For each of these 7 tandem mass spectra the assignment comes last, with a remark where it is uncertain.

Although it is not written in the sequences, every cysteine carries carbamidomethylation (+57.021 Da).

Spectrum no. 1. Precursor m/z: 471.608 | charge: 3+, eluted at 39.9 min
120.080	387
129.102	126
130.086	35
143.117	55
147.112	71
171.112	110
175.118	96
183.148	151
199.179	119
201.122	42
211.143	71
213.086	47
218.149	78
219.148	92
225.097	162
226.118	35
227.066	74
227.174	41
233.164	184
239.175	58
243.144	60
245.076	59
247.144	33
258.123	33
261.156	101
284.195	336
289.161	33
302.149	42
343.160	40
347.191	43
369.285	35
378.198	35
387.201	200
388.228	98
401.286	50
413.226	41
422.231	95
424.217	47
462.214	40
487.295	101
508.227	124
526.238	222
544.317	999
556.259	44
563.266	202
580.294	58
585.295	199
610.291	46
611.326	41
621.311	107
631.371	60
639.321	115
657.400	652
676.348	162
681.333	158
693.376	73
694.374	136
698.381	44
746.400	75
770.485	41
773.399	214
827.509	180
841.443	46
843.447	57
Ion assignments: [(175.118, "y1 +R"), (401.286, "y3 +IL"), (631.371, "y5 +TE"), (746.400, "y6 +D"), (843.447, "y7 +P"), (422.231, "y7^2"), (413.226, "y7-H2O^2"), (120.080, "b2-H2O^2"), (611.326, "b11-NH3^2")]
Plausible peptides:
1. QKLSIPDTEILR, low, 50%
2. anything else, low, 50%

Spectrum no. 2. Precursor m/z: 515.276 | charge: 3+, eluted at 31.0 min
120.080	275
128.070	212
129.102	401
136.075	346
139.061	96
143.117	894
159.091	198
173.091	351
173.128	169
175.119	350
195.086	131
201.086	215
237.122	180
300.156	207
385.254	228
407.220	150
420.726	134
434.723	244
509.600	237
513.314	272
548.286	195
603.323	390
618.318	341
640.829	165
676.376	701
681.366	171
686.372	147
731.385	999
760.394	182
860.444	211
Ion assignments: none
Plausible peptides: none found

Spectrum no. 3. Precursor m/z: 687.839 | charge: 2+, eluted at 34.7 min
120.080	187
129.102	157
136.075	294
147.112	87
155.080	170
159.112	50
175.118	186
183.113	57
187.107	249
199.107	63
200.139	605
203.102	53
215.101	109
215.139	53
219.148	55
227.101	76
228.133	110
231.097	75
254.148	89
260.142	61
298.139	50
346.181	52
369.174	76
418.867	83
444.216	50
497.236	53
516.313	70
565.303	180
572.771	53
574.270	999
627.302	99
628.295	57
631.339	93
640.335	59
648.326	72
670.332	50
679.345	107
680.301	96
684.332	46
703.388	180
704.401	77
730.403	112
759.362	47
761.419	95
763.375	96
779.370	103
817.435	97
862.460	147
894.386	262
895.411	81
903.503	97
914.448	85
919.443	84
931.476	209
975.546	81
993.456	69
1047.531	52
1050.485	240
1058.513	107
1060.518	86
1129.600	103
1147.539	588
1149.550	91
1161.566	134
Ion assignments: none
Plausible peptides: unknown

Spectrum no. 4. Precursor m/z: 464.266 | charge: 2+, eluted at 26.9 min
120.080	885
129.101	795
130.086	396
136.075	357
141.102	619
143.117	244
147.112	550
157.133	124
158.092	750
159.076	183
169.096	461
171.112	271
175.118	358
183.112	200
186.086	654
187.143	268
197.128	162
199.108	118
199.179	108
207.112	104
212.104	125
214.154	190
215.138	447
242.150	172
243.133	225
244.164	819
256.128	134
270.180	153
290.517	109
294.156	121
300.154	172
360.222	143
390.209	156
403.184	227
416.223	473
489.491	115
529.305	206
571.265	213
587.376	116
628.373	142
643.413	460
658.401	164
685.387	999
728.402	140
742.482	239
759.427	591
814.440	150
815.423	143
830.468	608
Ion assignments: [(175.118, "y1 +R"), (416.223, "y4 +PGS"), (529.305, "y5 +I"), (628.373, "y6 +V"), (685.387, "y7 +G"), (814.440, "y8 +E"), (243.133, "b2 +LE"), (300.154, "b3 +G"), (158.092, "y1-NH3"), (215.138, "a2"), (270.180, "int GVI")]
Plausible peptides:
1. LEGVIPGSR, fairly high, 95%
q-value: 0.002
Residues the ladder does not order: P6-S8

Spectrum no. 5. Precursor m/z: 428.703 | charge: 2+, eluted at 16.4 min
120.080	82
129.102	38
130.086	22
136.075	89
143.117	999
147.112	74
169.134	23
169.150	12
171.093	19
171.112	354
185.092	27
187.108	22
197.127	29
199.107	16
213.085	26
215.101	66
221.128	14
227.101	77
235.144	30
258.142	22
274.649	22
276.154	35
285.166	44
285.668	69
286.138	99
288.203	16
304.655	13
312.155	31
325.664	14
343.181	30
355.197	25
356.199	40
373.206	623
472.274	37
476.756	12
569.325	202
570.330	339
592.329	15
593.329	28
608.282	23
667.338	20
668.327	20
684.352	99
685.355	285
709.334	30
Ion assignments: none
Plausible peptides: no confident match

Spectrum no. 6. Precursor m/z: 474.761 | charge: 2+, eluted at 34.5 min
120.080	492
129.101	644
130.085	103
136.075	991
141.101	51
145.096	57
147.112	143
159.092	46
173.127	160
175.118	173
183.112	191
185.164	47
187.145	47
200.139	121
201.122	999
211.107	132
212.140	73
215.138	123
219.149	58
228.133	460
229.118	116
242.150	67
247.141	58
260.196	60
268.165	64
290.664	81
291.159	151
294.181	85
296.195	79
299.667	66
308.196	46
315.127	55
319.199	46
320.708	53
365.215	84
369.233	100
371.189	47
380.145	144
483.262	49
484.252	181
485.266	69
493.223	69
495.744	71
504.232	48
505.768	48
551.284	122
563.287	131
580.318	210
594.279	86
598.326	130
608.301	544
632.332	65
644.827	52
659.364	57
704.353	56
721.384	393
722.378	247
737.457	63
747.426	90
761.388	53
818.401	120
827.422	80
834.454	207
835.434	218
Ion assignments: [(147.112, "y1 +K"), (294.181, "y2 +F"), (365.215, "y3 +A"), (551.284, "y5 +GE"), (608.301, "y6 +G"), (721.384, "y7 +I"), (835.434, "y8 +N"), (228.133, "b2 +LN"), (129.101, "y1-H2O"), (130.085, "y1-NH3"), (704.353, "y7-NH3"), (818.401, "y8-NH3"), (211.107, "b2-NH3"), (200.139, "a2"), (315.127, "int GGEA"), (120.080, "imm(F)")]
Plausible peptides:
1. LNIGGEAFK, high, 99%
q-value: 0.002
Residues the ladder does not order: G5-E6

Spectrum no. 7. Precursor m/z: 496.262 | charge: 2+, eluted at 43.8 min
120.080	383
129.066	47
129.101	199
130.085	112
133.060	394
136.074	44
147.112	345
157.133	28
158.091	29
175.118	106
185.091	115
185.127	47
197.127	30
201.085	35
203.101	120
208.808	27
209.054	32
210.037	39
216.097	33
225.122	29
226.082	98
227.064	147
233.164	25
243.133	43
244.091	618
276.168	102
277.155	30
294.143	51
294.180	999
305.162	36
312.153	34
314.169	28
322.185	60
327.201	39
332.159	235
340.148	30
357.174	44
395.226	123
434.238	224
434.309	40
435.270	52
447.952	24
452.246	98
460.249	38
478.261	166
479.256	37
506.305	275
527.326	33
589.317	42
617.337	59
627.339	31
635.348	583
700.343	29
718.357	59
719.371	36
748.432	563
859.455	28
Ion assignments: [(175.118, "y1 +R"), (322.185, "y2 +F"), (435.270, "y3 +L"), (506.305, "y4 +A"), (635.348, "y5 +E"), (748.432, "y6 +I"), (244.091, "b2 +DQ"), (357.174, "b3 +I"), (158.091, "y1-NH3"), (305.162, "y2-NH3"), (617.337, "y5-H2O"), (859.455, "y7-NH3"), (226.082, "b2-H2O"), (227.064, "b2-NH3"), (340.148, "b3-NH3"), (216.097, "a2"), (157.133, "int AL-CO"), (185.127, "int AL"), (201.085, "int EA"), (225.122, "int IE-H2O"), (243.133, "int IE"), (314.169, "int IEA"), (120.080, "imm(F)")]
Plausible peptides:
1. DQIEALFR, high, 99%
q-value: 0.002
Residues the ladder does not order: D1-Q2

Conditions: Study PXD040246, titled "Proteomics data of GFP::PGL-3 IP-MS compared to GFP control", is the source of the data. Sample: Caenorhabditis elegans. Immunoprecipitation-mass spectrometry was used to identify protein components of PGL granules in heat-stressed Caenorhabditis elegans embryos. GFP::PGL-3 was pulled down with GFP-Trap beads from extracts of embryos grown at 26 °C and compared with a GFP-only control pull-down. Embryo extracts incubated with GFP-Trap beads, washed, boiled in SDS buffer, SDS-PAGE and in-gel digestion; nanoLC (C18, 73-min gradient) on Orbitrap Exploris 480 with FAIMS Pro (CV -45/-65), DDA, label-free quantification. Recorded for this sample: material: embryos; treatment: heat stress (26 °C); extract: GFP-Trap immunoprecipitation. Digest: trypsin. MS/MS on Orbitrap Exploris 480, fragmentation by HCD.